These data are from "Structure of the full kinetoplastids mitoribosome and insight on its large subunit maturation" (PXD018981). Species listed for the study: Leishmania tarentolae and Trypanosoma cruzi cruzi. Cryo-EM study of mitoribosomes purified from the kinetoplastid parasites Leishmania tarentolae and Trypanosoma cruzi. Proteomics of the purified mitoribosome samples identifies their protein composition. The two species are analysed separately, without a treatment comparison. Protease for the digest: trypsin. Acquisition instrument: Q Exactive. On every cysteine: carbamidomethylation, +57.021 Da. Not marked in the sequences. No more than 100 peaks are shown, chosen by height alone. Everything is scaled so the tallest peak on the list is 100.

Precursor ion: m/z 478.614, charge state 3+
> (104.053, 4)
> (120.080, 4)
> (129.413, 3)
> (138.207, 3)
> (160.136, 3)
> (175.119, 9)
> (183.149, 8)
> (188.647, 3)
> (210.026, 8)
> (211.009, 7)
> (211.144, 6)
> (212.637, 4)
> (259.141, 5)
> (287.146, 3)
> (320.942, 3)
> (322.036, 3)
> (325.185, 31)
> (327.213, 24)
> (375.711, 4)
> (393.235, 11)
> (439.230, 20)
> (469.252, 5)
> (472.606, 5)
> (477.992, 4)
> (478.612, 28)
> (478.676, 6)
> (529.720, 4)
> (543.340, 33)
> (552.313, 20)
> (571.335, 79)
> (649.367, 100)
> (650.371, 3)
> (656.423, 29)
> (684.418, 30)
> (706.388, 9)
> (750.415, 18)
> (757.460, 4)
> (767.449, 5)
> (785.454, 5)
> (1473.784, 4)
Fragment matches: 649.37 -> y5 | 571.34 -> b5 | 543.34 -> a5 | 325.19 -> y5 2+ | 684.42 -> b6 | 656.42 -> a6 | 478.61 -> parent 3+ | 327.21 -> b3 | 552.31 -> y4 | 439.23 -> y3 | 750.42 -> y6 | 393.24 -> b7 2+ | 175.12 -> y1 | 183.15 -> int LP-CO | 211.14 -> int LP | 472.61 -> parent-H2O 3+ | 767.45 -> b7-H2O | 259.14 -> y2-NH3 | 212.64 -> b4 2+ | 120.08 -> immonium F | 375.71 -> y6 2+ | 650.37 -> y5 iso1
Top candidate: RGLPFITPLYTR
How sure: 99%
Close rivals: n/a
Modified residues: none
Formula: C68H108N18O16
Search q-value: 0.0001
Measured neutral mass: 1432.820 Da